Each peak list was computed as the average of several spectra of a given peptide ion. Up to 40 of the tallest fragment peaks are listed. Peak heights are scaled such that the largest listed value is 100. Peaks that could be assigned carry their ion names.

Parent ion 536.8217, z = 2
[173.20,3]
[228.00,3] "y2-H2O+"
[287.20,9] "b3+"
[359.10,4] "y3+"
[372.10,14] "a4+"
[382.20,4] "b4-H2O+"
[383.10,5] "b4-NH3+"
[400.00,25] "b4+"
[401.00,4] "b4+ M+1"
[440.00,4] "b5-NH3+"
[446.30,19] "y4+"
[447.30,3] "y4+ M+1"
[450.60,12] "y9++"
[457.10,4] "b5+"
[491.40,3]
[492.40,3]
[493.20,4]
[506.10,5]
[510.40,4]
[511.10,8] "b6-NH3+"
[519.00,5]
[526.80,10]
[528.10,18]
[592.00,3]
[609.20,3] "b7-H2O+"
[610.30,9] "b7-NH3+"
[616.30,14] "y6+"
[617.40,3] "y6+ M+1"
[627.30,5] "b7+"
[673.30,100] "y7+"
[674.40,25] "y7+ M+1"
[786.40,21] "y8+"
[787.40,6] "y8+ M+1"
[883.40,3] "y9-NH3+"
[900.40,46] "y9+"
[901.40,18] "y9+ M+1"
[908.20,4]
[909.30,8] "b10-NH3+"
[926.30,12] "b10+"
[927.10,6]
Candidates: {"TANLGAVSLVK": "99%"}
Share of listed intensity explained: 85%
Protein: Flagellin (fliC, P04949)
Taxon: Escherichia coli

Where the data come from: The biological source of the sample is Escherichia coli. The spectra were recorded with CID fragmentation. Fragment masses are of low resolution, good to about 0.5 m/z.